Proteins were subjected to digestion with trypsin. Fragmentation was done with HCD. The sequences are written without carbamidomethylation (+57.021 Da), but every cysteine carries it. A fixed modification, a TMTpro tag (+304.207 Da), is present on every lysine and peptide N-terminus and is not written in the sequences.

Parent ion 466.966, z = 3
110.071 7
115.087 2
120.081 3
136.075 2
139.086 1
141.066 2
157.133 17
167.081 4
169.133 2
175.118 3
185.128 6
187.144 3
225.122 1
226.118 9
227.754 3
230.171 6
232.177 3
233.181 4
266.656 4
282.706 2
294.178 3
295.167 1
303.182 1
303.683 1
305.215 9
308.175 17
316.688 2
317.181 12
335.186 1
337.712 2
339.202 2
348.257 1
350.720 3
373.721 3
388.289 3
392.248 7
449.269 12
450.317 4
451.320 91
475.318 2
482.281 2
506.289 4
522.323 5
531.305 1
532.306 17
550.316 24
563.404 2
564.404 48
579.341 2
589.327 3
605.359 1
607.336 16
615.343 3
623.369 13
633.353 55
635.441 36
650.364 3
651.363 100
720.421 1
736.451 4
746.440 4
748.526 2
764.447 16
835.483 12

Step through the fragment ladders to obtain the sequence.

The neutral mass is 1397.876 Da for the 3+ precursor at m/z 466.966.

For the y series, read from the C-terminus and start from water plus a proton (19.018):
y1 451.320: +432.302 = K(+304.21)
y2 564.404: +113.084 = L/I
y3 635.441: +71.037 = A
y4 748.526: +113.085 = L/I
How far from the last y ion to MH+? 650.36 = an unresolved gap

b ions, from the N-terminus, starting at a proton (1.007):
b1 392.248: +391.241 = S with the terminal +304.21
b2 449.269: +57.021 = G
b3 550.316: +101.047 = T
b4 651.363: +101.047 = T
b5 764.447: +113.084 = L/I
b6 835.483: +71.036 = A
Remainder from the last b ion to MH+ minus water: 545.39 = possibly K(+304.21) + L/I (order not shown)

Calculated mass 1397.874 Da; matched peptide SGTTIALK. The masses do not tell L from I, so that choice is not read from the ladders.

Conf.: high
Fragment matches: 157.133 is internal-IA-CO | 185.128 is internal-IA | 282.706 is y2++ | 305.215 is whole tag | 392.248 is b1 | 449.269 is b2 | 451.320 is y1 | 522.323 is a3 | 532.306 is b3-H2O | 550.316 is b3 | 564.404 is y2 | 623.369 is a4 | 633.353 is b4-H2O | 635.441 is y3 | 651.363 is b4 | 736.451 is a5 | 746.440 is b5-H2O | 748.526 is y4 | 764.447 is b5 | 835.483 is b6